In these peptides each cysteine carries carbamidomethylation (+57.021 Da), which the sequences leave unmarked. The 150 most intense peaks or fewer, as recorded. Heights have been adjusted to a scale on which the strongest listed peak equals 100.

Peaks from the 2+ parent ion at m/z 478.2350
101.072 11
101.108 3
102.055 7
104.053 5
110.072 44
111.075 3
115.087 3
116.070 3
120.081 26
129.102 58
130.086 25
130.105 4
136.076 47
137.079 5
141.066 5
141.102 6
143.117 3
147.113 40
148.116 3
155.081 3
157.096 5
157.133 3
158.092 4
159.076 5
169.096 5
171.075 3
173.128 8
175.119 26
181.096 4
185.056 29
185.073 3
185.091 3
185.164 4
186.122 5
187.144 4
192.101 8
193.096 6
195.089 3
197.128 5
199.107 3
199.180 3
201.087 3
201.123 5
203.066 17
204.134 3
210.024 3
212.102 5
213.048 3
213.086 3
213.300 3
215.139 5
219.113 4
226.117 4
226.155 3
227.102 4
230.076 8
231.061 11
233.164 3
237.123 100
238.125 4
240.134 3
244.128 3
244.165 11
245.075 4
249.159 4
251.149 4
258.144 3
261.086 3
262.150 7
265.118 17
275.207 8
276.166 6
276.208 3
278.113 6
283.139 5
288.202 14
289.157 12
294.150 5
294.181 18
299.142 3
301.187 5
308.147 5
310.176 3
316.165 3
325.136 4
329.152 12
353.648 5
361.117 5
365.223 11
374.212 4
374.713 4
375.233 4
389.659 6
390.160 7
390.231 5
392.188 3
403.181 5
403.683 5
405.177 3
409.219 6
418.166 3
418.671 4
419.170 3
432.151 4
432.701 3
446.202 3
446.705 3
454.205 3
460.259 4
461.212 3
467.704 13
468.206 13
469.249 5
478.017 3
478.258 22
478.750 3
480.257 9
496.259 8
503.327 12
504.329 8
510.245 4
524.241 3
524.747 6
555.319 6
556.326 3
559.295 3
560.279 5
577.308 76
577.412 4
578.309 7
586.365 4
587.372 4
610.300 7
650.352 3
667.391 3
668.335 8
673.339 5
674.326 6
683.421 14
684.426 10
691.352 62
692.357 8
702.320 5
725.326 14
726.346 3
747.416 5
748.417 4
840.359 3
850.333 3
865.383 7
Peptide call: TYNPAFSR (very strong, 99%)
PTMs: none
Elemental formula: C43H62N12O13
Precursor mass error: -0.5 ppm
Explained intensity: 35%
Bonds covered: 6 of 7
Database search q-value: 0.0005
Residues the ladder does not order: T1-Y2
Annotation: 120.08 -> imm(F), 136.08 -> imm(Y), 137.08 -> imm(Y) 13C, 158.09 -> y1-NH3, 175.12 -> y1, 237.12 -> a2, 238.13 -> a2 13C, 262.15 -> y2, 265.12 -> b2, 283.14 -> internal NPA, 289.16 -> y5++, 316.17 -> internal PAF, 392.19 -> y3-NH3, 409.22 -> y3, 446.20 -> internal YNPA, 480.26 -> y4, 559.30 -> y5-H2O, 560.28 -> y5-NH3, 577.31 -> y5, 578.31 -> y5 13C, 673.34 -> y6-H2O, 674.33 -> y6-NH3, 691.35 -> y6, 692.36 -> y6 13C
Probably co-isolated: DDDNMAFK (2+), giving 147.11 -> y1, 231.06 -> b2, 294.18 -> y2, 496.26 -> y4, 610.30 -> y5, 725.33 -> y6, 840.36 -> y7

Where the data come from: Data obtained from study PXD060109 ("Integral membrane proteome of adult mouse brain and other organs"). Sampled organism(s): Mus musculus. Experimental condition: genotype: wild type; material: intestine; extract: integral membrane fraction (carbonate-extracted); time: adult. Digest: trypsin.